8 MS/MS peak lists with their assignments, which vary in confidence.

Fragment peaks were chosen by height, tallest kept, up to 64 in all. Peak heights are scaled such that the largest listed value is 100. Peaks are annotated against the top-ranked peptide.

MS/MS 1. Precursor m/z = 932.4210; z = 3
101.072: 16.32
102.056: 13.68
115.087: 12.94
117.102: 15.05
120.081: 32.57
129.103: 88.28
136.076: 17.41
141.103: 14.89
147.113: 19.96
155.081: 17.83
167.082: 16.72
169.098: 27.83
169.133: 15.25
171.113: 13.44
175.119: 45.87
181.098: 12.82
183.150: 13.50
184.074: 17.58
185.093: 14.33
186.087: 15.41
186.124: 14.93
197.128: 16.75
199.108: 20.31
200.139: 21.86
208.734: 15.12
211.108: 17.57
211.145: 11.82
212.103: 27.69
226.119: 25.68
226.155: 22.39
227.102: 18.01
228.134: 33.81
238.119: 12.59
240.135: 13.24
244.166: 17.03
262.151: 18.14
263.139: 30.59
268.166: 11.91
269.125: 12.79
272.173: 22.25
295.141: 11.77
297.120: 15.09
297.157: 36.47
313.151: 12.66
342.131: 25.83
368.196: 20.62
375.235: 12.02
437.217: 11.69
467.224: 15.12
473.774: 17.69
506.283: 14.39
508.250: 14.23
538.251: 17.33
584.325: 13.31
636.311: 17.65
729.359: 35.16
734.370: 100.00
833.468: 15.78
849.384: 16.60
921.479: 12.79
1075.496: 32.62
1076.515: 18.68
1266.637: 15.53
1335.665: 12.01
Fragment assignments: y1 +R at 175.119, y2 +P at 272.173, y8 at 921.479, y11 +PTF at 1266.637, b2 +VQ at 228.134, y12-H3PO4 at 1335.665, b2-NH3 at 211.108, b3-H2O at 297.157, b4-H2O at 368.196, a2 at 200.139, imm. Q at 101.072, imm. F at 120.081, imm. Y at 136.076
Best match: VQSAPN[Deamidated]T[Phospho]PGFGPKS[Phospho]PTFSQYALSPR
Match confidence: 55%
Competing matches: VQSAPNT[Phospho]PGFGPKS[Phospho]PTFSQYALSPR as its M+1 isotope, 10%; anything else, 35%
Deamidation and a 13C precursor both add about 1 Da.

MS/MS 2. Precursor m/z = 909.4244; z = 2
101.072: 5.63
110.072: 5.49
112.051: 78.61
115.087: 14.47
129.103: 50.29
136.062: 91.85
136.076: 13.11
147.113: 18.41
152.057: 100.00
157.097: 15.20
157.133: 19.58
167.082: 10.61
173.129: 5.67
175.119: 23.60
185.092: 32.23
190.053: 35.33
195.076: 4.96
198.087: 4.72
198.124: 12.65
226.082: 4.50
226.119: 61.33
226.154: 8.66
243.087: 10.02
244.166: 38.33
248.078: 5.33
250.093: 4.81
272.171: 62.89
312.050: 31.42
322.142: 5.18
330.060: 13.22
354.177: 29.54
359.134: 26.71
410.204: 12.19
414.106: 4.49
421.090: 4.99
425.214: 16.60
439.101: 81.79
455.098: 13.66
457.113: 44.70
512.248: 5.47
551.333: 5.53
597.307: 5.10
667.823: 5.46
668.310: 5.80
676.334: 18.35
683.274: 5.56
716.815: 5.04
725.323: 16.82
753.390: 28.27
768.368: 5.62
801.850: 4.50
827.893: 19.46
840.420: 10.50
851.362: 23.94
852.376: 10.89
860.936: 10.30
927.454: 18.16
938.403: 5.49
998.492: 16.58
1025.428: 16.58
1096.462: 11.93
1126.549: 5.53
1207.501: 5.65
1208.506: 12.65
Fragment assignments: y1 +K at 147.113, y2 +P at 244.166, y6 at 683.274, y8 +PA at 851.362, y9 +S at 938.403, y10 +S at 1025.428, y11 +A at 1096.462, y14++ +PQQ at 725.323, y1-H2O at 129.103, y2-H2O at 226.154, y8-H3PO4 at 753.390, y9-H3PO4 at 840.420, y10-H3PO4 at 927.454, y11-H3PO4 at 998.492, y12-H3PO4 at 1126.549, y12-NH3 at 1207.501, y14-H3PO4++ at 676.334, y14-NH3++ at 716.815, y16-H3PO4++ at 768.368, a2 at 157.133, int(PAG) at 226.119, int(PQQ) at 354.177, int(PSPQ) at 410.204, int(PQQA) at 425.214, int(PQQAS) at 512.248, imm. Q at 101.072
Best match: AIPSPQQASSPAGSQS[Phospho]PK
Match confidence: 90%
Competing matches: AIPSPQQASSPAGS[Phospho]QSPK, 5%
Same sequence; the site is what is uncertain.

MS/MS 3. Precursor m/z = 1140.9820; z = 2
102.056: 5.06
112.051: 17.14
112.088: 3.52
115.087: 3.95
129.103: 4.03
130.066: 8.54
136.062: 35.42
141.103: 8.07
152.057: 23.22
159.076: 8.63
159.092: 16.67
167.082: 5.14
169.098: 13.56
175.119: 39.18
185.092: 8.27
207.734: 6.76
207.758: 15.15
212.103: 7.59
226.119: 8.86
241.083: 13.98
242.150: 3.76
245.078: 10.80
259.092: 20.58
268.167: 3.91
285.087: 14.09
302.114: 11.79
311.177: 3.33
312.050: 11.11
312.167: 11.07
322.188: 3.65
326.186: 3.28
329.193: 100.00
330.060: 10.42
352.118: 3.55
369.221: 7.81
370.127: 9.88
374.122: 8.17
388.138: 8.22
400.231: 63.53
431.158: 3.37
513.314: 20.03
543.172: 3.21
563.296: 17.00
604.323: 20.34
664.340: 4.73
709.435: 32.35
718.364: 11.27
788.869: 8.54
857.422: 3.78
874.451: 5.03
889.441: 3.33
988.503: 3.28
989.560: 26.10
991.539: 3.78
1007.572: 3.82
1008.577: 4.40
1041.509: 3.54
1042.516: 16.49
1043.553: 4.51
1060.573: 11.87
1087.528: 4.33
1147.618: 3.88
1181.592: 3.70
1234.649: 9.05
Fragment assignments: y1 +R at 175.119, y3 +PG at 329.193, y4 +A at 400.231, y5 +L at 513.314, y7 +PV at 709.435, y10 +PNS[Phospho] at 1087.528, b2 +WD at 302.114, b3 +E at 431.158, y3-NH3 at 312.167, y10-H3PO4 at 989.560, y12-H3PO4 at 1147.618, y13-H3PO4 at 1234.649, int(AP-CO) at 141.103, int(SA) at 159.076, int(AP) at 169.098, int(PN) at 212.103, int(APG) at 226.119, int(EE-H2O) at 241.083, int(DE) at 245.078, int(EE) at 259.092, int(EEE-H2O) at 370.127, int(DEE) at 374.122, int(EEE) at 388.138, imm. E at 102.056, imm. R-NH3 at 112.088, imm. W at 159.092
Best match: WDEEEEESSAPNS[Phospho]PVLAPGR as its M+2 isotope
Match confidence: 99%
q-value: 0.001

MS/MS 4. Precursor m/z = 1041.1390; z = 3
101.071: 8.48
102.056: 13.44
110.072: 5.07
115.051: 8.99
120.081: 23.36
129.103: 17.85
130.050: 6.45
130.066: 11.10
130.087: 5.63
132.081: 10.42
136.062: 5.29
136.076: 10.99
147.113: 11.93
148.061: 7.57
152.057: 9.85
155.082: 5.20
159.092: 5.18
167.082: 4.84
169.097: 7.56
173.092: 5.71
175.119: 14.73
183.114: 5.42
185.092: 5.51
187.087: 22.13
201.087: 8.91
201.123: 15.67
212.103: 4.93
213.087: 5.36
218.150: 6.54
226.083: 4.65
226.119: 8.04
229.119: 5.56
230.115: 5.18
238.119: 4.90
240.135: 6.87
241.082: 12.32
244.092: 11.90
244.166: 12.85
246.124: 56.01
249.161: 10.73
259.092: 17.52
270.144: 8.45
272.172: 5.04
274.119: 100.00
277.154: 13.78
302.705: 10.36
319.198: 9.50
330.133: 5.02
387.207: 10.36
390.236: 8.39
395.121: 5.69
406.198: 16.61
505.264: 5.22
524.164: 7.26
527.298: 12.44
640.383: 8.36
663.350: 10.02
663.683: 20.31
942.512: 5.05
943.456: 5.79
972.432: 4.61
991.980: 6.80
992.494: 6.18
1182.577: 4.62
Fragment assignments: y1 +K at 147.113, y2 +A at 218.150, y3 +T at 319.198, y4 +A at 390.236, y5 +H at 527.298, y6 +L at 640.383, b2 +SW at 274.119, b3 +L at 387.207, y1-H2O at 129.103, y1-NH3 at 130.087, y2-NH3 at 201.123, a2 at 246.124, imm. Q at 101.071, imm. H at 110.072, imm. W at 159.092
Best match: SWLSDQTNSTLSSVASSASS[Phospho]STTDLHATAK as its M+1 isotope
Match confidence: 15%
Competing matches: SWLSDQTNSTLSSVASSAS[Phospho]SSTTDLHATAK as its M+1 isotope, 10%; SWLSDQTNSTLSSVASSASSS[Phospho]TTDLHATAK as its M+1 isotope, 10%; SWLSDQTNSTLSSVASS[Phospho]ASSSTTDLHATAK as its M+1 isotope, 10%; anything else, 55%
Same sequence; the site is what is uncertain.

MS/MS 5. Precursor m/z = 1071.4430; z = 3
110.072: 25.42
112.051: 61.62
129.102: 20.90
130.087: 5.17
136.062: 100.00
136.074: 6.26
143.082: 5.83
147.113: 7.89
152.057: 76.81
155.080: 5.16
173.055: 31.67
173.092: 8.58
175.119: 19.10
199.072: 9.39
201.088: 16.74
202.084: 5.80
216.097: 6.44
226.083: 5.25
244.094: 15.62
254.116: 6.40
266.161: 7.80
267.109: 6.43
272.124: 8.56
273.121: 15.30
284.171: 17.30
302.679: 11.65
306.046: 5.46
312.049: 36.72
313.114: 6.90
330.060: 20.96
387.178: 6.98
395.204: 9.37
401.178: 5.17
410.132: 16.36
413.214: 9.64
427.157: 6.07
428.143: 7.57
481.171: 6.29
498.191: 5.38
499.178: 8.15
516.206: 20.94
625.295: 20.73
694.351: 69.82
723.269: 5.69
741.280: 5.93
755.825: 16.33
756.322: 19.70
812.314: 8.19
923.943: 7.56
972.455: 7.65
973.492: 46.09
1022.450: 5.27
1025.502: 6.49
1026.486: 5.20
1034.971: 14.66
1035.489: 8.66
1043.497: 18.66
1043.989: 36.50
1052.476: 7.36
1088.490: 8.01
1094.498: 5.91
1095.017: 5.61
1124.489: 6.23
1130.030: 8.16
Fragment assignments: y1 +K at 147.113, y2 +H at 284.171, y3 +E at 413.214, y5 +PD at 625.295, b2 +DG at 173.055, b3 +A at 244.094, b6 +SNA at 516.206, y1-H2O at 129.102, y1-NH3 at 130.087, y2-H2O at 266.161, y3-H2O at 395.204, b3-H2O at 226.083, b4-H2O at 313.114, b5-H2O at 427.157, b5-NH3 at 428.143, b6-H2O at 498.191, b6-NH3 at 499.178, b9-NH3 at 741.280, b10-NH3 at 812.314, a3 at 216.097, int(ASN) at 273.121, imm. H at 110.072
Best match: DGASNAGNAATPNGSQTGISRPPS[Phospho]MS[Phospho]PDEHK as its M+1 isotope
Match confidence: 10%
Competing matches: DGASNAGNAAT[Phospho]PNGSQTGISRPPSMS[Phospho]PDEHK as its M+1 isotope, 10%; DGASNAGNAATPNGSQTGIS[Phospho]RPPSMS[Phospho]PDEHK as its M+1 isotope, 5%; DGASNAGNAAT[Phospho]PNGS[Phospho]QTGISRPPSMSPDEHK as its M+1 isotope, 5%; anything else, 70%
Same sequence; the site is what is uncertain.

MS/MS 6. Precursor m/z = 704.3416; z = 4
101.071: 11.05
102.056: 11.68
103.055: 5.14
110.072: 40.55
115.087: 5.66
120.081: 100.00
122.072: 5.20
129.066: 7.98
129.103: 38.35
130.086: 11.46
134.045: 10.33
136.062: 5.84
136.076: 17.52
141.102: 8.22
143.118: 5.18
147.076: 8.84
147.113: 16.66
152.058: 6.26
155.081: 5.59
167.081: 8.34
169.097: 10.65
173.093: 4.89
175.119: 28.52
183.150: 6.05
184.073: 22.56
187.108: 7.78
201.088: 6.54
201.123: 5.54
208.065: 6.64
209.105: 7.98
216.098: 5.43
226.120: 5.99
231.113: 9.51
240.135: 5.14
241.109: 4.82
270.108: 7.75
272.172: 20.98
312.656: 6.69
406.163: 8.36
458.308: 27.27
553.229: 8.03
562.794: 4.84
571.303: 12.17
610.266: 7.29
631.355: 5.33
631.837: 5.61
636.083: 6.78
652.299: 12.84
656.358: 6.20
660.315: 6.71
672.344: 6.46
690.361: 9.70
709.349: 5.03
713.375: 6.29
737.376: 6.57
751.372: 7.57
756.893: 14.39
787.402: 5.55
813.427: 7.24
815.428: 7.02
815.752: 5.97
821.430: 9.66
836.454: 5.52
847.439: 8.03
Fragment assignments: y1 +R at 175.119, y4 +LGL at 458.308, y10++ at 571.303, y12++ +GI at 656.358, y13++ +N at 713.375, y14++ +S at 756.893, y15++ +L at 813.427, y21+++ at 787.402, y10-NH3++ at 562.794, imm. Q at 101.071, imm. E at 102.056, imm. H at 110.072
Best match: SS[Phospho]PTERPHSQLSNGIPGREEDLGLR as its M+2 isotope
Match confidence: 60%
Competing matches: S[Phospho]SPTERPHSQLSNGIPGREEDLGLR as its M+2 isotope, 15%; SSPTERPHS[Phospho]QLSNGIPGREEDLGLR as its M+2 isotope, 5%; anything else, 20%
Same sequence; the site is what is uncertain.

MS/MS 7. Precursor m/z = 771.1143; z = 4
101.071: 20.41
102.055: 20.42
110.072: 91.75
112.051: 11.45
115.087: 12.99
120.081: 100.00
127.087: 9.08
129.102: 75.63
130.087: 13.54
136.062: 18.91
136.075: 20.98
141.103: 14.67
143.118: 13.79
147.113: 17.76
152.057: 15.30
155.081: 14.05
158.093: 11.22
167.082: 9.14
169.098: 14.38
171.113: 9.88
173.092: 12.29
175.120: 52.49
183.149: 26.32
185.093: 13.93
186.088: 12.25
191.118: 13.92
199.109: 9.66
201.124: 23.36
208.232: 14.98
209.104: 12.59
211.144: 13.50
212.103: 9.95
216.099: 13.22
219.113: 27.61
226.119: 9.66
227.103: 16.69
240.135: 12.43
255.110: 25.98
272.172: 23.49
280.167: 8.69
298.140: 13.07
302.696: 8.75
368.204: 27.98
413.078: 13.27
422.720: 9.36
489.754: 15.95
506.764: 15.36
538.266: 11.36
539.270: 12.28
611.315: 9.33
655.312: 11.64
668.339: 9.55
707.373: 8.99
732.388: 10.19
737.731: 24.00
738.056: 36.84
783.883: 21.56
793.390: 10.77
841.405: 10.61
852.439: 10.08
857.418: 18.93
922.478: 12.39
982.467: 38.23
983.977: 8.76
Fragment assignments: y1 +R at 175.120, y12++ at 783.883, y13++ +D at 841.405, y16++ +PGQ at 982.467, y16+++ at 655.312, b2 +NA at 186.088, b3-H3PO4 at 255.110, b9-H3PO4 at 793.390, a2 at 158.093, int(PEA) at 298.140, imm. Q at 101.071, imm. E at 102.055, imm. H at 110.072, imm. F at 120.081
Best match: NAS[Phospho]LGPEAALLPGQDWSHMPQFQGHRR as its M+1 isotope
Match confidence: 90%
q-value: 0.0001

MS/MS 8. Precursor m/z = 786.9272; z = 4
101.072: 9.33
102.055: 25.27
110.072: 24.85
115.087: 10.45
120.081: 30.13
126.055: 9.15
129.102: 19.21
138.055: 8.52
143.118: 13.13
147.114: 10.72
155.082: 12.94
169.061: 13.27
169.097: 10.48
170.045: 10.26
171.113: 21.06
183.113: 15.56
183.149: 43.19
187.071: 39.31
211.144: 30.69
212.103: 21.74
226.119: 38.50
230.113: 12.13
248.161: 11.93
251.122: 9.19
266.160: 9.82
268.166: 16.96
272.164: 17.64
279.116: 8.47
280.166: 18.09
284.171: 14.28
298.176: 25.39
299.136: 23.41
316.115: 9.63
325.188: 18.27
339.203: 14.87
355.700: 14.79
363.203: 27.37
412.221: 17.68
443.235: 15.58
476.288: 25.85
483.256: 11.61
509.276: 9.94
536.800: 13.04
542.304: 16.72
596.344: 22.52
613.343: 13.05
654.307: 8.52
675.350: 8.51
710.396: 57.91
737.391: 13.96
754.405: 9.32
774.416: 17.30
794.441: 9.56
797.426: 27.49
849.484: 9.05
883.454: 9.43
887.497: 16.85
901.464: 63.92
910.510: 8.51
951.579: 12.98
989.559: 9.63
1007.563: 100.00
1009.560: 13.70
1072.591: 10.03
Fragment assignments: y4 at 443.235, y5 +V at 542.304, y6 +A at 613.343, y7 +P at 710.396, y7++ at 355.700, y8 +S at 797.426, y9 +L at 910.510, y10 +P at 1007.563, b2 +VA at 171.113, b3 +T at 272.164, b5 +PN at 483.256, b6 +I at 596.344, b8 +SA at 754.405, y10-H2O at 989.559, b8-NH3 at 737.391, b9-H2O at 849.484, a2 at 143.118, int(PGI) at 268.166, int(PLS-H2O) at 280.166, int(PLS) at 298.176, int(GSPG) at 299.136, int(PNI) at 325.188, int(PNIS) at 412.221
Best match: VATPNISALPLS[Phospho]PGSPGIVTAIPLSPAVGNPR as its M+1 isotope
Match confidence: 50%
Competing matches: VATPNISALPLSPGS[Phospho]PGIVTAIPLSPAVGNPR as its M+1 isotope, 35%; VATPNISALPLSPGSPGIVT[Phospho]AIPLSPAVGNPR as its M+1 isotope, 5%; anything else, 10%
Same sequence; the site is what is uncertain.

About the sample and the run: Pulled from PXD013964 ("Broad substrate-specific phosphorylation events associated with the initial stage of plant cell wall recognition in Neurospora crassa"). Sample organism: Neurospora crassa. Cleavage enzyme: trypsin. Instrument used: Q Exactive.